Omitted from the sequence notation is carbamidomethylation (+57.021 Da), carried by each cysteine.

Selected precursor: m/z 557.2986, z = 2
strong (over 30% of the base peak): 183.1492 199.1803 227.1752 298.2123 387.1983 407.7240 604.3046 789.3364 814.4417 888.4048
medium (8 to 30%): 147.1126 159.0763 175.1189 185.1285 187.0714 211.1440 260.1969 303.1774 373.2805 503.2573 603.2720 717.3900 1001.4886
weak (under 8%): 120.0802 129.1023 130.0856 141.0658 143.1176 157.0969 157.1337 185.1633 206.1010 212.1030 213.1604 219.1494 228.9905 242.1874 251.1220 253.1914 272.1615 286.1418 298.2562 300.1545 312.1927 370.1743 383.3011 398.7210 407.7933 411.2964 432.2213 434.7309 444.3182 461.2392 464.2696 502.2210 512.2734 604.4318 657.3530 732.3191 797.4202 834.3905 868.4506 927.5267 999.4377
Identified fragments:
m/z 175.12: y1
m/z 303.18: y2
m/z 432.22: y3
m/z 503.26: y4
m/z 604.30: y5
m/z 717.39: y6
m/z 814.44: y7
m/z 407.72: y7++
m/z 927.53: y8
m/z 464.27: y8++
m/z 187.07: b2
m/z 300.15: b3
m/z 797.42: y7-NH3
m/z 398.72: y7-H2O++
m/z 159.08: a2
m/z 272.16: a3
m/z 312.19: int. PIT
m/z 512.27: int. PITAE
Ranking:
#1 GEIPITAEQR [near certain, 99%]
PTMs: none
Formula: C47H80N14O17
Explained intensity: 40%
Backbone bonds with an ion: 8 of 9
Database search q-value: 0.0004
Measured neutral mass: 1112.583 Da

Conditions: Proteolysis was carried out with trypsin. Fragment spectra were generated by HCD and measured on Orbitrap Exploris 480.